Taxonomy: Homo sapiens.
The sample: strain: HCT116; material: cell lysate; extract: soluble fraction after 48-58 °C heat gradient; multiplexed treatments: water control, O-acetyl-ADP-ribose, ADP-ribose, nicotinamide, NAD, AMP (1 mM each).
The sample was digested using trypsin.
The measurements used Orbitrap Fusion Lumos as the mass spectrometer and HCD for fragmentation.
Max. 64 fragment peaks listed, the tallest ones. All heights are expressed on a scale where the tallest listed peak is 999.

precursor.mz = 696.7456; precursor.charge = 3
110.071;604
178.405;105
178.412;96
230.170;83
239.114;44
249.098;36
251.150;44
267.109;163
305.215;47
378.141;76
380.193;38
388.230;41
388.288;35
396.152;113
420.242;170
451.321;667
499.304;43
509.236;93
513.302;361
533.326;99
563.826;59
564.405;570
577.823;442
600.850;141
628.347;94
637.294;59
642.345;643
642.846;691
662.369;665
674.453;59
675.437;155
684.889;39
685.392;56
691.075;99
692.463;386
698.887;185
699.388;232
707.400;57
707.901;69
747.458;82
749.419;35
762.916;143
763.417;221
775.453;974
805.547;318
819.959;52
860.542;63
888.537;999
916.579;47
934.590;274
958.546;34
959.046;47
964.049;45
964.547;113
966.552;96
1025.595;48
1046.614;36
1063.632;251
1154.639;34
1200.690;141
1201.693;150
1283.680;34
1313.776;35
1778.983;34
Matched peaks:
451.321: y1 +K(tmtpro)
564.405: y2 +L
692.463: y3 +Q
805.547: y4 +L
934.590: y5 +E
1063.632: y6 +E
1200.690: y7 +H
600.850: y7++
1313.776: y8 +I
420.242: b1 +(tmtpro)-D
533.326: b2 +I
662.369: b3 +E
775.453: b4 +I
888.537: b5 +I
1025.595: b6 +H
513.302: b6++
1154.639: b7 +E
577.823: b7++
1283.680: b8 +E
642.345: b8++
698.887: b9++ +L
762.916: b10++ +Q
674.453: y3-H2O
675.437: y3-NH3
916.579: y5-H2O
1046.614: y6-NH3
747.458: a4
860.542: a5
691.075: p-NH3+++
239.114: int HE-CO
249.098: int HE-H2O
251.150: int IH
267.109: int HE
378.141: int HEE-H2O
380.193: int IHE
396.152: int HEE
509.236: int IHEE
110.071: immonium H
305.215: tag ion
642.846: b8++ M+1
699.388: b9++ M+1
763.417: b10++ M+1
1201.693: y7 M+1
Sequences that fit:
* (tmtpro)-DIEIIHEELQLK(tmtpro) [confident, 99%]
PTMs: a TMTpro tag on the N-terminus and a TMTpro tag on K12 | Error: +1.3 ppm | Bonds covered: 11 of 11 | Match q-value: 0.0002 | Protein match: Obg-like ATPase 1 (OLA1, Q9NTK5) | Residues: 144-155 | Organism: Homo sapiens | Precursor neutral mass: 2087.215 Da | Residues the ladder does not order: none